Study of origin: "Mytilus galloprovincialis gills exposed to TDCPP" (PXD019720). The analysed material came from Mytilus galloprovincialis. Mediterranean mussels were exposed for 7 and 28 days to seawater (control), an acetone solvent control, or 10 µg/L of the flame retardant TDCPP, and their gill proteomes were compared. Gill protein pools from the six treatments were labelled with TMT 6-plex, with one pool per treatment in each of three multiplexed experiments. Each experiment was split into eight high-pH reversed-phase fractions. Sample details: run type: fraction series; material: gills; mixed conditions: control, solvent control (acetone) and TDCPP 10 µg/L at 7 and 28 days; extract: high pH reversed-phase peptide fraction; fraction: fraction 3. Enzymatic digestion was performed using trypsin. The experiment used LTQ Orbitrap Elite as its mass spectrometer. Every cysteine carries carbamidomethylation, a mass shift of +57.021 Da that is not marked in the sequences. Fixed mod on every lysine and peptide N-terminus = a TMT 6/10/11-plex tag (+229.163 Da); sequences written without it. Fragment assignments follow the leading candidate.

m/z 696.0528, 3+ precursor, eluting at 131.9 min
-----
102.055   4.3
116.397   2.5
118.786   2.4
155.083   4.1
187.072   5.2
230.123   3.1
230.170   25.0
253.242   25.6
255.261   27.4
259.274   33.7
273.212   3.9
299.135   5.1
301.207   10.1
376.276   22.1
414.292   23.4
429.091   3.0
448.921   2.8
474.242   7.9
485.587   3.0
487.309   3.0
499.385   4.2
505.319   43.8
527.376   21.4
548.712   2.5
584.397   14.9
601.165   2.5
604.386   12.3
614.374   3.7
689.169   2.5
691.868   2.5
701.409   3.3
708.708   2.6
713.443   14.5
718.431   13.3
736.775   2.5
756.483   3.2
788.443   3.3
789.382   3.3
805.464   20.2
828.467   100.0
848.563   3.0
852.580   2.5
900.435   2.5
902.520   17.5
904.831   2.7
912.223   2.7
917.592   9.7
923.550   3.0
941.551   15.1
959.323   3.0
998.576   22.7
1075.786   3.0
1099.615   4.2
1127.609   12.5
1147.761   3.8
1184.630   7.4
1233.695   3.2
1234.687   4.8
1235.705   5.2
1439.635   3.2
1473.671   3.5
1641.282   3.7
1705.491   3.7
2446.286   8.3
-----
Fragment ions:
828.47 b6
505.32 y2
230.17 cleaved tag
414.29 b2
998.58 b8
376.28 y1
527.38 b3
805.46 y5
902.52 y6
941.55 b7
584.40 b4
713.44 b5
718.43 y4
1127.61 b9
604.39 y3
301.21 b1
1184.63 b10
187.07 int. GE
299.14 int. PSN
102.06 E immonium
499.39 a3
1099.62 a9
155.08 int. GP
273.21 a1
788.44 y5-NH3
701.41 y4-NH3
923.55 b7-H2O
487.31 y2-H2O
Call: ALIGEDIGEGPSNVEK
Match confidence: 0.99
PTMs: only the fixed ones
Chemical formula: C85[13C]8H154N20[15N]2O31
Theoretical neutral mass: 2085.1359 Da
Precursor error: +0.3 ppm
Intensity explained: 68%
Observed mass: 2085.137 Da